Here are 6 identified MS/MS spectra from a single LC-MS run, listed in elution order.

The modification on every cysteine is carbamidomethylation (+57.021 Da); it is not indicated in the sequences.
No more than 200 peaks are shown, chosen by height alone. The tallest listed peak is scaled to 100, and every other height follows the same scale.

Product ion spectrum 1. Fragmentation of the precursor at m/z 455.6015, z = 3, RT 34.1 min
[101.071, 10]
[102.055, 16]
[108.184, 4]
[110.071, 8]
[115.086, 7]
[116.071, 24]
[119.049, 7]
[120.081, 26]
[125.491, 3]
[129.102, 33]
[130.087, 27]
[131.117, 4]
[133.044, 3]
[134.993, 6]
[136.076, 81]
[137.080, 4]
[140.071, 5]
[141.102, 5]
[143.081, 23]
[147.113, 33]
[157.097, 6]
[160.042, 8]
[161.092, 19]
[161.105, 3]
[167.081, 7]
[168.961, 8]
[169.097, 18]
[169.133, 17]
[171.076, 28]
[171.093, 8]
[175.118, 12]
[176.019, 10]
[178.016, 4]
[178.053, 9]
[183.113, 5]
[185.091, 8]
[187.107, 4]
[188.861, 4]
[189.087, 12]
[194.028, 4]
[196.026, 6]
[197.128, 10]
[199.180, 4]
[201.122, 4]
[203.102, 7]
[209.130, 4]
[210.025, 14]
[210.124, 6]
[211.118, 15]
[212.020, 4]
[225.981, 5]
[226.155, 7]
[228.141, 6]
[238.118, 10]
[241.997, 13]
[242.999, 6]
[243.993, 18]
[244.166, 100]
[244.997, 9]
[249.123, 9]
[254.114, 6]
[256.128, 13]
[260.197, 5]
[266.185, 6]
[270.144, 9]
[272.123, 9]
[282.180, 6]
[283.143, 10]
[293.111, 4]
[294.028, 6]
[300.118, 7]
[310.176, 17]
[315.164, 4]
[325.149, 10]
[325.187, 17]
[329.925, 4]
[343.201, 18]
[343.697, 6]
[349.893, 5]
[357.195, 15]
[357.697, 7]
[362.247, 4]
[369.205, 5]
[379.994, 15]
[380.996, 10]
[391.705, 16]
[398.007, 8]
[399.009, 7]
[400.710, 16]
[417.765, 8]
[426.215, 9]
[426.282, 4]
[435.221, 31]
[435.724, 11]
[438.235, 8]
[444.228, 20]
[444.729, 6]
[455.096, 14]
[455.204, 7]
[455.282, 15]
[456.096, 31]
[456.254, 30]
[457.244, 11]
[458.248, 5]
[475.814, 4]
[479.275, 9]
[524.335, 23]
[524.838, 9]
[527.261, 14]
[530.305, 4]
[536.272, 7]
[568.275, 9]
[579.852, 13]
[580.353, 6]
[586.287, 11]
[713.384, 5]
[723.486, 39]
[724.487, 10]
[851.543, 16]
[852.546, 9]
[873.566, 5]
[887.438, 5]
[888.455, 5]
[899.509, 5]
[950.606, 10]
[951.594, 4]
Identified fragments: 147.113 -> y1 +K, 260.197 -> y2 +L, 723.486 -> y6, 362.247 -> y6 2+, 851.543 -> y7 +Q, 426.282 -> y7 2+, 950.606 -> y8 +V, 475.814 -> y8 2+, 524.335 -> y9 2+ +P, 349.893 -> y9 3+, 189.087 -> b2 +ST, 129.102 -> y1-H2O, 130.087 -> y1-NH3, 417.765 -> y7-NH3 2+, 579.852 -> y10-H2O 2+, 171.076 -> b2-H2O, 300.118 -> b3-H2O, 161.092 -> a2, 325.187 -> internal PVQ, 479.275 -> internal QPRP, 101.071 -> imm Q, 102.055 -> imm E, 524.838 -> y9 2+ M+1, 580.353 -> y10-H2O 2+ M+1, 724.487 -> y6 M+1, 852.546 -> y7 M+1
Top candidate: STEPVQPRPLLK
Confidence: 99%
Competing matches: none in contention
Modified residues: none
Molecular formula: C61H105N17O18
Matched intensity: 26%
Bonds covered: 7 of 11
Order not fixed by the main ion series: S1-T2, P7-L10

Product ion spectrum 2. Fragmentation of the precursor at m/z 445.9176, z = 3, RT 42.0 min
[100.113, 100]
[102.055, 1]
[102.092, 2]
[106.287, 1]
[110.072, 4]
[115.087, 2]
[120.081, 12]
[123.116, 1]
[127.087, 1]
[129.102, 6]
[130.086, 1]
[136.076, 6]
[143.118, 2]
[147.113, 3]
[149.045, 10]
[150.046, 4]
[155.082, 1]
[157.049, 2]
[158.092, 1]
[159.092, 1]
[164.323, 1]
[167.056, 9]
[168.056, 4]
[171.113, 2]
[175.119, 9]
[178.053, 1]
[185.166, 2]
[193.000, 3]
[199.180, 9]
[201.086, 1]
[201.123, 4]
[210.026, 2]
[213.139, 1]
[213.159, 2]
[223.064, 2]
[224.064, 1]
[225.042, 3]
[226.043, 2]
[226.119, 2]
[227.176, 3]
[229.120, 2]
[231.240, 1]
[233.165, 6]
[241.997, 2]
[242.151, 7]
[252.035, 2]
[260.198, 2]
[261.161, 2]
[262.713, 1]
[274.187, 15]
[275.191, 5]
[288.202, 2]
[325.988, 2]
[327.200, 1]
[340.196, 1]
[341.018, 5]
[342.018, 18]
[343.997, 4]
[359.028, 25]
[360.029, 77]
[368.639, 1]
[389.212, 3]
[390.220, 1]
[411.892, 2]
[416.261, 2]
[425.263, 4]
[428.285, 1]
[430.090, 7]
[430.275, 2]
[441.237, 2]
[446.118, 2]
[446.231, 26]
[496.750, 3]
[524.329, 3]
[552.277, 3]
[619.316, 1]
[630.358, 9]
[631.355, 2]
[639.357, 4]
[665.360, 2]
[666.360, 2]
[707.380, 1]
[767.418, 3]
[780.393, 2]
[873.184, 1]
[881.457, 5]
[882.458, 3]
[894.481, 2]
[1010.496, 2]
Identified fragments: 175.119 -> y1 +R, 288.202 -> y2 +L, 425.263 -> y3 +H, 213.139 -> y3 2+, 524.329 -> y4 +V, 639.357 -> y5 +D, 767.418 -> y7 +GA, 881.457 -> y8 +N, 441.237 -> y8 2+, 1010.496 -> y9 +E, 227.176 -> b2 +LL, 158.092 -> y1-NH3, 496.750 -> y9-H2O 2+, 199.180 -> a2, 102.055 -> imm E, 110.072 -> imm H, 882.458 -> y8 M+1
Top candidate: LLVENGADVHLR
Confidence: 90%
Competing matches: none in contention
Modified residues: none
Molecular formula: C58H98N18O18
Matched intensity: 12%
Bonds covered: 9 of 11
Protein's organism: Rattus norvegicus
Order not fixed by the main ion series: G6-A7

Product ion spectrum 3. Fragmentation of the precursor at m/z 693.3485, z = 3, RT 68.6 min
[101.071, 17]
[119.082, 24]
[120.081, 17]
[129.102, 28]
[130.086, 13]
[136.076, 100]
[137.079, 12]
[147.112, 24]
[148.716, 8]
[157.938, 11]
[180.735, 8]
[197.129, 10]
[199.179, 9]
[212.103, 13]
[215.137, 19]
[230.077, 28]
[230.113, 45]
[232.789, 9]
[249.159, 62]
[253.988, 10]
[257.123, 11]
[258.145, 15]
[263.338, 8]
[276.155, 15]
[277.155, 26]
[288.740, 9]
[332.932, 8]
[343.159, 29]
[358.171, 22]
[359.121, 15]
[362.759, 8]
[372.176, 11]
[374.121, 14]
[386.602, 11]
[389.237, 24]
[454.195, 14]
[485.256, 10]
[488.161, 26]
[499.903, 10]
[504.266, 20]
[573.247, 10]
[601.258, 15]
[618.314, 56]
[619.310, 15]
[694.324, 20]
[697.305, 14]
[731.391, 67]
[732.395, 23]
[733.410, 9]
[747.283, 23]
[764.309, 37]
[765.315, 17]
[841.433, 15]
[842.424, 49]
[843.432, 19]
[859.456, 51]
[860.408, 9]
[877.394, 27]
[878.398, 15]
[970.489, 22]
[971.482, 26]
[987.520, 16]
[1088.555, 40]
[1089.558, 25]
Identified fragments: 147.112 -> y1 +K, 276.155 -> y2 +E, 389.237 -> y3 +L, 504.266 -> y4 +D, 618.314 -> y5 +N, 731.391 -> y6 +L, 859.456 -> y7 +Q, 987.520 -> y8 +Q, 1088.555 -> y9 +T, 277.155 -> b2 +YL, 764.309 -> b6, 877.394 -> b7 +L, 129.102 -> y1-H2O, 130.086 -> y1-NH3, 258.145 -> y2-H2O, 841.433 -> y7-H2O, 842.424 -> y7-NH3, 970.489 -> y8-NH3, 485.256 -> y8-H2O 2+, 747.283 -> b6-NH3, 249.159 -> a2, 197.129 -> internal IT-H2O, 212.103 -> internal TQ-H2O, 215.137 -> internal IT, 230.077 -> internal ND, 230.113 -> internal TQ, 257.123 -> internal QQ, 343.159 -> internal LND, 358.171 -> internal TQQ, 359.121 -> internal NDE, 372.176 -> internal EEL, 374.121 -> internal DEE, 488.161 -> internal NDEE, 101.071 -> imm Q, 136.076 -> imm Y, 137.079 -> imm Y M+1, 732.395 -> y6 M+1, 765.315 -> b6 M+1, 843.432 -> y7-NH3 M+1, 878.398 -> b7 M+1, 1089.558 -> y9 M+1
Top candidate: YLNDEELITQQLNDLEK
Confidence: 99%
Competing matches: none in contention
Modified residues: none
Molecular formula: C90H144N22O34
Matched intensity: 80%
Bonds covered: 12 of 16
Order not fixed by the main ion series: Y1-L2, N3-E6

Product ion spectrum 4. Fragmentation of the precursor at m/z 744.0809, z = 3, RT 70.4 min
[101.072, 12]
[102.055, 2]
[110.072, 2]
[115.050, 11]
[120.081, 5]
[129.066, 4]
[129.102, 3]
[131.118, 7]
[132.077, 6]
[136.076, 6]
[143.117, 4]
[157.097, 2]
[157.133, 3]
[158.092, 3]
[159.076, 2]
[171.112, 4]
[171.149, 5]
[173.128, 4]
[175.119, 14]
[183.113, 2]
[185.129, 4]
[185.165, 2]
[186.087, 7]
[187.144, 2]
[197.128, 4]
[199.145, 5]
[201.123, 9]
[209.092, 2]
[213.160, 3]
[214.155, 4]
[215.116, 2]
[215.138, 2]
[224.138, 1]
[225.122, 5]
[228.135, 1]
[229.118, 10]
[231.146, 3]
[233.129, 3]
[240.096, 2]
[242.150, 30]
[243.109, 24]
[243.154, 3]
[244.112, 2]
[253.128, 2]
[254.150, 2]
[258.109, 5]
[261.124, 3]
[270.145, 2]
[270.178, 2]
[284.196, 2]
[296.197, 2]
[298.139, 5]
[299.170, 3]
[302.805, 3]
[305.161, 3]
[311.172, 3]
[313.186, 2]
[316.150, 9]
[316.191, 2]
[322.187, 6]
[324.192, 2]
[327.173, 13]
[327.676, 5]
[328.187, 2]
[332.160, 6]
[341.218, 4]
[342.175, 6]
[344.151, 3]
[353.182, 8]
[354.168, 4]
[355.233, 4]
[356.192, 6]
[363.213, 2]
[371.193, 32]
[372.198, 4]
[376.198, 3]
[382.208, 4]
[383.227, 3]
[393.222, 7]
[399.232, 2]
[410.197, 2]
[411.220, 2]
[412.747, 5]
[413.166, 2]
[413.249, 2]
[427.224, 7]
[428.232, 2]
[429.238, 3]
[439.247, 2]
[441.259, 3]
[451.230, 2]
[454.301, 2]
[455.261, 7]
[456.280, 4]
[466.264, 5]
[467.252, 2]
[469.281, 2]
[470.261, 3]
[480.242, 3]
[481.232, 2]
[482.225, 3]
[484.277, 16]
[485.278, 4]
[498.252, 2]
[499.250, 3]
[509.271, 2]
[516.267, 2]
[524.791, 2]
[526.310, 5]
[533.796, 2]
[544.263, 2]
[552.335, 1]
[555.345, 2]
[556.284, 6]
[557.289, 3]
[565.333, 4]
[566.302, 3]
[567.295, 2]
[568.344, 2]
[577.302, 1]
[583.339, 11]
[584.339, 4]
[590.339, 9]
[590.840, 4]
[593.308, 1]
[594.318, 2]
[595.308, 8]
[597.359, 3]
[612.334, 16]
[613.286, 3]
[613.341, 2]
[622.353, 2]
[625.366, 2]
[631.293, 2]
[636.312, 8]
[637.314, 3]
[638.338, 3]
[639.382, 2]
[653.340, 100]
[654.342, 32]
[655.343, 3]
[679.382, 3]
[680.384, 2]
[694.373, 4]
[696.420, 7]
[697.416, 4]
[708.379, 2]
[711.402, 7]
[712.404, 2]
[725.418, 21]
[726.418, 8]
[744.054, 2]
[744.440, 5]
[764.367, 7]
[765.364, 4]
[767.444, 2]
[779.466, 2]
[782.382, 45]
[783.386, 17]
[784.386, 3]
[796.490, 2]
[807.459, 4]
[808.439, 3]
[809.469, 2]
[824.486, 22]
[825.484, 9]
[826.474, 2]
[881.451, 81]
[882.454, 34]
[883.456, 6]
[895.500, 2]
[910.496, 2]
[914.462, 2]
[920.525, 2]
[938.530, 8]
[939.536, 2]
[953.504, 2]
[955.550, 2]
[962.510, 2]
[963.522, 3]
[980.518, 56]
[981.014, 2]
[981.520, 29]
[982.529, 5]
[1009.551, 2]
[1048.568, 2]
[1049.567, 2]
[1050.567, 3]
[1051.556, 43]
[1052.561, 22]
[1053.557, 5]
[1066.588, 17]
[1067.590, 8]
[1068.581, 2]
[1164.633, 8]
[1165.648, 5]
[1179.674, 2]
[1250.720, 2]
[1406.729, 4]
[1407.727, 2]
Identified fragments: 175.119 -> y1 +R, 322.187 -> y2 +F, 393.222 -> y3 +A, 556.284 -> y4 +Y, 653.340 -> y5 +P, 327.173 -> y5 2+, 782.382 -> y6 +E, 881.451 -> y7 +V, 980.518 -> y8 +V, 1051.556 -> y9 +A, 1164.633 -> y10 +L, 1406.729 -> y13 +GGQ, 242.150 -> b2 +LQ, 371.193 -> b3 +E, 484.277 -> b4 +I, 612.334 -> b5 +Q, 725.418 -> b6 +L, 824.486 -> b7 +V, 938.530 -> b9 +GG, 1066.588 -> b10 +Q, 1179.674 -> b11 +L, 1250.720 -> b12 +A, 158.092 -> y1-NH3, 305.161 -> y2-NH3, 376.198 -> y3-NH3, 636.312 -> y5-NH3, 764.367 -> y6-H2O, 962.510 -> y8-H2O, 638.338 -> y11-NH3 2+, 1050.567 -> y19-NH3 2+, 224.138 -> b2-H2O, 225.122 -> b2-NH3, 353.182 -> b3-H2O, 354.168 -> b3-NH3, 466.264 -> b4-H2O, 467.252 -> b4-NH3, 594.318 -> b5-H2O, 595.308 -> b5-NH3, 807.459 -> b7-NH3, 920.525 -> b9-H2O, 1048.568 -> b10-H2O, 1049.567 -> b10-NH3, 214.155 -> a2, 456.280 -> a4, 584.339 -> a5, 796.490 -> a7, 115.050 -> internal GG, 129.102 -> internal VG-CO, 143.117 -> internal AV-CO, 157.097 -> internal VG, 157.133 -> internal LA-CO, 171.112 -> internal AV, 171.149 -> internal VV-CO, 185.129 -> internal LA, 185.165 -> internal LV-CO, 186.087 -> internal GQ, 199.145 -> internal VV, 201.123 -> internal VE-CO, 213.160 -> internal LV, 229.118 -> internal VE, 233.129 -> internal PY-CO, 240.096 -> internal QE-H2O, 243.109 -> internal GGQ, 258.109 -> internal QE, 261.124 -> internal PY, 284.196 -> internal LAV, 299.170 -> internal GQL, 313.186 -> internal QLA, 328.187 -> internal VVE, 332.160 -> internal PYA, 341.218 -> internal QLV, 342.175 -> internal VGGQ, 355.233 -> internal IQL, 356.192 -> internal GGQL, 454.301 -> internal IQLV, 499.250 -> internal QEIQ, 101.072 -> imm Q, 102.055 -> imm E, 120.081 -> imm F, 136.076 -> imm Y, 243.154 -> b2 M+1, 244.112 -> internal GGQ M+1, 327.676 -> y5 2+ M+1, 372.198 -> b3 M+1, 485.278 -> b4 M+1, 557.289 -> y4 M+1, 613.341 -> b5 M+1, 637.314 -> y5-NH3 M+1, 654.342 -> y5 M+1, 655.343 -> y5 M+2, 726.418 -> b6 M+1, 765.364 -> y6-H2O M+1, 783.386 -> y6 M+1, 784.386 -> y6 M+2, 825.484 -> b7 M+1, 882.454 -> y7 M+1, 883.456 -> y7 M+2, 939.536 -> b9 M+1, 981.520 -> y8 M+1, 982.529 -> y8 M+2, 1052.561 -> y9 M+1, 1053.557 -> y9 M+2, 1067.590 -> b10 M+1, 1407.727 -> y13 M+1
Top candidate: LQEIQLVGGQLAVVEPYAFR
Confidence: 99%
Competing matches: none in contention
Modified residues: none
Molecular formula: C103H164N26O29
Matched intensity: 79%
Bonds covered: 17 of 19
Order not fixed by the main ion series: L1-Q2

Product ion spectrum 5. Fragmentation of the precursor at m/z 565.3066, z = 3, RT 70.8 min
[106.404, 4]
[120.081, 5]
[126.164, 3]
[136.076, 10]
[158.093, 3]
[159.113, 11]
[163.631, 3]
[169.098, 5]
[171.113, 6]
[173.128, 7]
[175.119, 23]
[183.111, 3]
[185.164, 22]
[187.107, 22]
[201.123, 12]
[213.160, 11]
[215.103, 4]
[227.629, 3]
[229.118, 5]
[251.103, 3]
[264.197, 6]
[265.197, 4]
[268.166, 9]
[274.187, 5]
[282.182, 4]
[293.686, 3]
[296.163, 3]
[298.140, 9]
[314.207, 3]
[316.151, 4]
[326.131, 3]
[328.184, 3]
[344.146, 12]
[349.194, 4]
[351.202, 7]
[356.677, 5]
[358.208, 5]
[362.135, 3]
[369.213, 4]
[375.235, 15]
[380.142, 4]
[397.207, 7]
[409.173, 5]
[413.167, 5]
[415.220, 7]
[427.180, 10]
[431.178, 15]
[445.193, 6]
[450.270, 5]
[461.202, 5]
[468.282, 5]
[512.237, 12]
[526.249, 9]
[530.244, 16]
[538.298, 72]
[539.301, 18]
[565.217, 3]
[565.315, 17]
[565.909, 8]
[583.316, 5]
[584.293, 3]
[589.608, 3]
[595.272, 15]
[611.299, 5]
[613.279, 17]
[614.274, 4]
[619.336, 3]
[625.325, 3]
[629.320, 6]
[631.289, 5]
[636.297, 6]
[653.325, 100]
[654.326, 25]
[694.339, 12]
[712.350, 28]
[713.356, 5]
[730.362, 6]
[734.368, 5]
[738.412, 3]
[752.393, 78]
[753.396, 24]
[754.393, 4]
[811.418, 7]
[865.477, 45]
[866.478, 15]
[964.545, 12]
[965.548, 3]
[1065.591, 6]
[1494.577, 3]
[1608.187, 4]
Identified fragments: 175.119 -> y1 +R, 274.187 -> y2 +V, 375.235 -> y3 +T, 538.298 -> y4 +Y, 653.325 -> y5 +D, 752.393 -> y6 +V, 865.477 -> y7 +L, 964.545 -> y8 +V, 1065.591 -> y9 +T, 187.107 -> b2 +VS, 415.220 -> b4 +VE, 530.244 -> b5 +D, 629.320 -> b6 +V, 730.362 -> b7 +T, 158.093 -> y1-NH3, 358.208 -> y3-NH3, 636.297 -> y5-NH3, 169.098 -> b2-H2O, 268.166 -> b3-H2O, 397.207 -> b4-H2O, 512.237 -> b5-H2O, 611.299 -> b6-H2O, 712.350 -> b7-H2O, 811.418 -> b8-H2O, 159.113 -> a2, 173.128 -> internal VT-CO, 183.111 -> internal VT-H2O, 185.164 -> internal VL-CO, 201.123 -> internal VT, 213.160 -> internal VL, 215.103 -> internal DV, 229.118 -> internal VE, 298.140 -> internal SVE-H2O, 314.207 -> internal TVL, 316.151 -> internal SVE, 328.184 -> internal LVD, 344.146 -> internal VED, 362.135 -> internal DYT-H2O, 380.142 -> internal DYT, 431.178 -> internal SVED, 445.193 -> internal EDVT, 136.076 -> imm Y, 539.301 -> y4 M+1, 654.326 -> y5 M+1, 713.356 -> b7-H2O M+1, 753.396 -> y6 M+1, 754.393 -> y6 M+2, 866.478 -> y7 M+1, 965.548 -> y8 M+1
Top candidate: VSVEDVTVLVDYTVR
Confidence: 99%
Competing matches: none in contention
Modified residues: none
Molecular formula: C75H124N18O26
Matched intensity: 76%
Bonds covered: 12 of 14
Order not fixed by the main ion series: V1-S2, V3-E4

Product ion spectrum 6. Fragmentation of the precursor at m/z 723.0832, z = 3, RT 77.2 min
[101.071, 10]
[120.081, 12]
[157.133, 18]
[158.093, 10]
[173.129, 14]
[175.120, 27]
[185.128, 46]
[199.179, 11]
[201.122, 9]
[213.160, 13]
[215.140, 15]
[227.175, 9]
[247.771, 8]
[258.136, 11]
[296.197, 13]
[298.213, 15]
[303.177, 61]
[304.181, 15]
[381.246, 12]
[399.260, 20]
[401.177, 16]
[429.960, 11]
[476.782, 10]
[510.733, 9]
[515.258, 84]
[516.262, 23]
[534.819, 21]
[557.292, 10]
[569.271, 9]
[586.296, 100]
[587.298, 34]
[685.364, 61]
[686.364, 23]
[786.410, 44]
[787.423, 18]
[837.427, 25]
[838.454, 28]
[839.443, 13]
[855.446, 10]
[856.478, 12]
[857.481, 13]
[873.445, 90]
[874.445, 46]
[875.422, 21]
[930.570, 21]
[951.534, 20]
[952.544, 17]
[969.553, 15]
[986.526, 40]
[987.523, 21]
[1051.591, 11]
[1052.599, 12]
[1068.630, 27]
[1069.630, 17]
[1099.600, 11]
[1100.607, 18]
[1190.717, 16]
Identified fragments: 175.120 -> y1 +R, 303.177 -> y3 +AG, 515.258 -> y5 +PD, 258.136 -> y5 2+, 586.296 -> y6 +A, 685.364 -> y7 +V, 786.410 -> y8 +T, 873.445 -> y9 +S, 986.526 -> y10 +L, 1099.600 -> y11 +I, 185.128 -> b2 +IA, 298.213 -> b3 +I, 399.260 -> b4 +T, 856.478 -> b8, 969.553 -> b9 +L, 1068.630 -> b10 +V, 158.093 -> y1-NH3, 401.177 -> y4-NH3, 569.271 -> y6-NH3, 381.246 -> b4-H2O, 839.443 -> b8-NH3, 157.133 -> a2, 173.129 -> internal LS-CO, 199.179 -> internal IL-CO, 201.122 -> internal LS, 213.160 -> internal LV, 215.140 -> internal IT, 227.175 -> internal IL, 304.181 -> y3 M+1, 516.262 -> y5 M+1, 587.298 -> y6 M+1, 686.364 -> y7 M+1, 874.445 -> y9 M+1, 987.523 -> y10 M+1, 1069.630 -> b10 M+1
Top candidate: IAITLENTLVILSTVAPDAGR
Confidence: 99%
Competing matches: none in contention
Modified residues: none
Molecular formula: C96H167N25O31
Matched intensity: 75%
Bonds covered: 14 of 20
Order not fixed by the main ion series: I1-A2, L5-T8, P17-D18, A19-G20

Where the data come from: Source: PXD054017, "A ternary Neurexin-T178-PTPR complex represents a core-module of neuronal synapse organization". Species in the dataset: Mus musculus and Rattus norvegicus. Proteins were digested with trypsin.